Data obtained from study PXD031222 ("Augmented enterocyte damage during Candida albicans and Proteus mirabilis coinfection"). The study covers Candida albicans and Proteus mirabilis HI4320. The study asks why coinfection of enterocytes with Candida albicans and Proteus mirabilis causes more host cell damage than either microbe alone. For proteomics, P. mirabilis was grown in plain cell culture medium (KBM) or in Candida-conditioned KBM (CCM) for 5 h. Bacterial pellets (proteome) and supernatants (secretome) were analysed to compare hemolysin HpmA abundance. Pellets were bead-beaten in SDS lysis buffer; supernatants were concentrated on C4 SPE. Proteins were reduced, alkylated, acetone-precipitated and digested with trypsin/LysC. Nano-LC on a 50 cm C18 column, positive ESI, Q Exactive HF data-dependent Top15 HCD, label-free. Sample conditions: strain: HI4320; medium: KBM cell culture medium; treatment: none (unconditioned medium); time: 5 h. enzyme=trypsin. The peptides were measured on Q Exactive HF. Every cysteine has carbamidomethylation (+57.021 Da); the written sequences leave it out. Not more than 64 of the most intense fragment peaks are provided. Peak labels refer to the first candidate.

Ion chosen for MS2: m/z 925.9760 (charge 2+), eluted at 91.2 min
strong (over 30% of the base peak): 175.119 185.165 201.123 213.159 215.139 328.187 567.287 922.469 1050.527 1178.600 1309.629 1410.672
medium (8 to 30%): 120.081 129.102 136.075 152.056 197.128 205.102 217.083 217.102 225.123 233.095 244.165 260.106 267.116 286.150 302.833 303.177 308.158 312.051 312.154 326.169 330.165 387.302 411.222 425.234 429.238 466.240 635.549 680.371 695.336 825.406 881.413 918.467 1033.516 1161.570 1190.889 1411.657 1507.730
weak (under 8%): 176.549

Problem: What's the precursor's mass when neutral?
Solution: The calculation (m/z − 1.00728) × 2 returns 1849.937 Da.

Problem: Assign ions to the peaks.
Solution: 175.119 y1, 303.177 y2, 466.240 y3, 567.287 y4, 680.371 y5, 922.469 y7, 1050.527 y8, 1178.600 y9, 1309.629 y10, 1410.672 y11, 213.159 b2, 328.187 b3, 286.150 y2-NH3, 1033.516 y8-NH3, 1161.570 y9-NH3, 185.165 a2, 197.128 internal IT-H2O, 205.102 internal TM-CO, 215.139 internal IT, 233.095 internal TM, 260.106 internal MQ, 312.154 internal DIT-H2O, 330.165 internal DIT, 136.075 imm. Y

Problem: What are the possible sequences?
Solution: LVDITMQQNQLTYQR
Confidence in the match: 99%

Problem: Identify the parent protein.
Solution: Arginine--tRNA ligase (argS, B4ETN5, Proteus mirabilis), residues 231 to 245.

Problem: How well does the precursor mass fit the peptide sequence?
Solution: The calculated m/z comes out at 925.9751, for an error of +1.0 ppm.

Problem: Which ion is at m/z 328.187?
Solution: Peak m/z 328.187 -> b3: the first 3 residues (LVD), charge 1+.

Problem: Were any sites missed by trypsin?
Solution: There are none.